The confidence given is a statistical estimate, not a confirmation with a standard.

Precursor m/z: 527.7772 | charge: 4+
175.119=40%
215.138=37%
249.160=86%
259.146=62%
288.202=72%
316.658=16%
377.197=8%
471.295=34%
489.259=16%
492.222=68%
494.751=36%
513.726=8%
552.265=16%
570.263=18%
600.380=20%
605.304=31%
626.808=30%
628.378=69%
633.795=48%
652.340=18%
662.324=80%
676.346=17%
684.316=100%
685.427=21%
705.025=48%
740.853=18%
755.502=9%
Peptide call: LRTGTVLTYDDRNWELR
Certainty: 90%
Other possibilities: -
PTMs: none; Molecular formula: C92H146N28O29; Bond coverage: 7 of 16; Species: Pseudomonas putida; Measured neutral mass: 2107.080 Da; Residues the ladder does not order: L1-V6, D11-E15
Assigned peaks: 684.32: y10^2, 288.20: y2, 628.38: b6, 633.80: y9^2, 175.12: y1, 494.75: y7^2, 600.38: a6, 552.27: y8^2

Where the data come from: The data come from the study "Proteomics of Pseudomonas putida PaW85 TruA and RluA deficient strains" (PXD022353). Sampled organism(s): Pseudomonas putida KT2440. Proteins were subjected to digestion with trypsin. Analysis was carried out on LTQ Orbitrap XL.